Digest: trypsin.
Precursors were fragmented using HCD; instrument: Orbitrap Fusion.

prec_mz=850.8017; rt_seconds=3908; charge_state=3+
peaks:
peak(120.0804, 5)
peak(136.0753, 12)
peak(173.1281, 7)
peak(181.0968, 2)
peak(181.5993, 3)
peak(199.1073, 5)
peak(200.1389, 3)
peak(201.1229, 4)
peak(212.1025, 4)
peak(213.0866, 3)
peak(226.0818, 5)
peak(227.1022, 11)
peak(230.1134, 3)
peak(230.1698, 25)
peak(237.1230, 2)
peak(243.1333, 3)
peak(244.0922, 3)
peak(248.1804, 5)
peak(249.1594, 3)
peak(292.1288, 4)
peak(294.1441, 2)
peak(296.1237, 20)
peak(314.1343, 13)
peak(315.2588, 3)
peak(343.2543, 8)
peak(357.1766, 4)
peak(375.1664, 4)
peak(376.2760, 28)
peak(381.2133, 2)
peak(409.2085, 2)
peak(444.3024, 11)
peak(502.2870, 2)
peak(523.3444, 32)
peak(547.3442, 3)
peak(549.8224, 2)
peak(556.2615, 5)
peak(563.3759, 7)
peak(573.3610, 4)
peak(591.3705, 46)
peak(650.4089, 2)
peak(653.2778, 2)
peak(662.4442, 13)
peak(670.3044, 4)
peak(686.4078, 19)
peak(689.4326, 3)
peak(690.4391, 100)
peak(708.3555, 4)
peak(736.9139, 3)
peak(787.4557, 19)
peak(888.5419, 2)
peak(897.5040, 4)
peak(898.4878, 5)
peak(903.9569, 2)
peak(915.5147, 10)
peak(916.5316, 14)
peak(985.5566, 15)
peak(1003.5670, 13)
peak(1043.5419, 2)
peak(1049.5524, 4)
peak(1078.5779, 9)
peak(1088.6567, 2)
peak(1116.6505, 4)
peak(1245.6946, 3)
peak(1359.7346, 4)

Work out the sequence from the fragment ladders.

The neutral mass of the precursor (m/z 850.8017, 3+) is 2549.383 Da.

y ions in order from the C-terminus, measured from water plus a proton (19.018):
y1 376.2760: +357.2582 = K(+229.16)
y2 523.3444: +147.0684 = F
y3 686.4078: +163.0634 = Y
y4 787.4557: +101.0479 = T
y5 915.5147: +128.0590 = Q
y6 1078.5779: +163.0632 = Y
From the end of the y ladder to the whole peptide (MH+): 1471.81 = an unresolved gap

b ladder from the N-terminus, baseline proton = 1.007:
b1 343.2543: +342.2470 = L/I with the terminal +229.16
b2 444.3024: +101.0481 = T
b3 591.3705: +147.0681 = F
b4 690.4391: +99.0686 = V
b6 916.5316: +226.0925 = a gap that fits E + P (order open)
b7 1003.5670: +87.0354 = S
b8 1116.6505: +113.0835 = L/I
b9 1245.6946: +129.0441 = E
b10 1359.7346: +114.0400 = N

Between the cleavages of b 1359.7346 and y 1078.5779, by the precursor mass: 113.09 = L/I

So far the sequence reads (+229.16)-LTFV<gap 226.0925>SLENLYQTYFK(+229.16), with masses in place of the unread parts. Leu and Ile weigh the same, so both are written L.

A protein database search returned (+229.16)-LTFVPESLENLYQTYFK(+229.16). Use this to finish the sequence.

PE weighs 226.095, for the gap of 226.0925.
The peptide's calculated mass is 2549.382 Da.

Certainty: almost certain, 99%
Fragment ions:
120.0804 imm. F
136.0753 imm. Y
173.1281 int SL-CO
199.1073 int PE-CO
201.1229 int SL
212.1025 int QT-H2O
226.0818 int EN-H2O
227.1022 int PE
230.1134 int QT
230.1698 cleaved tag
243.1333 int LE
244.0922 int EN
292.1288 int YQ
296.1237 int PES-H2O
314.1343 int PES
315.2588 a1
343.2543 b1
357.1766 int LEN
376.2760 y1
444.3024 b2
523.3444 y2
556.2615 int PESLE
563.3759 a3
573.3610 b3-H2O
591.3705 b3
662.4442 a4
670.3044 int PESLEN
686.4078 y3
690.4391 b4
787.4557 y4
888.5419 a6
897.5040 y5-H2O
898.4878 y5-NH3
915.5147 y5
916.5316 b6
985.5566 b7-H2O
1003.5670 b7
1078.5779 y6
1088.6567 a8
1116.6505 b8
1245.6946 b9
1359.7346 b10